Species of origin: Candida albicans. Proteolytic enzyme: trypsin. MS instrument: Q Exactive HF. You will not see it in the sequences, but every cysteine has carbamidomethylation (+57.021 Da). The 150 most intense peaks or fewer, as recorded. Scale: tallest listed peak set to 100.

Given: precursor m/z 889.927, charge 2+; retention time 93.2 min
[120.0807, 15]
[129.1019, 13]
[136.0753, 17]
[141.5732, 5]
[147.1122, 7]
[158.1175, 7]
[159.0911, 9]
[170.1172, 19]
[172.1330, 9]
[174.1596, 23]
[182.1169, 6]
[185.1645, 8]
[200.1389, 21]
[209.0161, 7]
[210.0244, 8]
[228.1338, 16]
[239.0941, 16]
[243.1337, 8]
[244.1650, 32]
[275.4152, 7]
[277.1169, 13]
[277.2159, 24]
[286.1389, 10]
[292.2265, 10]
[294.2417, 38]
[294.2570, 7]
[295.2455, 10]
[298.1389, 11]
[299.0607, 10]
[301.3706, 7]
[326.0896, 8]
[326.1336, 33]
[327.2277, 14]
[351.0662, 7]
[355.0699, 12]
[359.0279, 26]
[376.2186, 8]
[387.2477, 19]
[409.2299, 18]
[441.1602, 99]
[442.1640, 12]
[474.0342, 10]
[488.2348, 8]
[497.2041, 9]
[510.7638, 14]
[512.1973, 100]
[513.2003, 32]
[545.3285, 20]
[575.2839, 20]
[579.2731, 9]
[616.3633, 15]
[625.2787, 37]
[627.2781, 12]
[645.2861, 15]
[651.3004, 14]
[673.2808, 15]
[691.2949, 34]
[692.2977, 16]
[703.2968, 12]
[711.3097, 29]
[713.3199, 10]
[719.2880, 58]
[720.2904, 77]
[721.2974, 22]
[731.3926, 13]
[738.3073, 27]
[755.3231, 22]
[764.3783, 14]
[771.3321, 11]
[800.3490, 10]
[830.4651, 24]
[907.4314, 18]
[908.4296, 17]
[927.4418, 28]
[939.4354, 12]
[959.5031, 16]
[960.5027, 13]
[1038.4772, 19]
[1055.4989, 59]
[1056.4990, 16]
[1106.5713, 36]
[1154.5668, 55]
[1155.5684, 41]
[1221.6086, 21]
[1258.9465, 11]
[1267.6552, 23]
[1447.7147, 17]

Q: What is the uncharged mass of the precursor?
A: Take the m/z, subtract 1.00728, multiply what remains by 2, and you get 1777.839 Da.

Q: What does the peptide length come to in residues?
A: Residue count: 15.

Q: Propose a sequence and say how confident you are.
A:
#1 [Gln->pyro-Glu]-QDVDALVQYIYDEPK [0.99]

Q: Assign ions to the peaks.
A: y1 at 147.1122; y2 at 244.1650; y4 at 488.2348; y5 at 651.3004; y6 at 764.3783; y7 at 927.4418; y8 at 1055.4989; y9 at 1154.5668; y10 at 1267.6552; b3 at 326.1336; b4 at 441.1602; b5 at 512.1973; b6 at 625.2787; y1-H2O at 129.1019; y8-NH3 at 1038.4772; a3 at 298.1389; internal VDA at 286.1389; immonium Y at 136.0753; b4 M+1 at 442.1640; b5 M+1 at 513.2003; y8 M+1 at 1056.4990; y9 M+1 at 1155.5684

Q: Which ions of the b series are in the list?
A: b3, b4, b5 and b6.

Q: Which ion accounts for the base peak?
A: m/z: 512.1973 | Ion: b5 | Description: the first 5 residues (QDVDA), charge 1+

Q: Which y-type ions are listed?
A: y1, y2, y4, y5, y6, y7, y8, y9 and y10.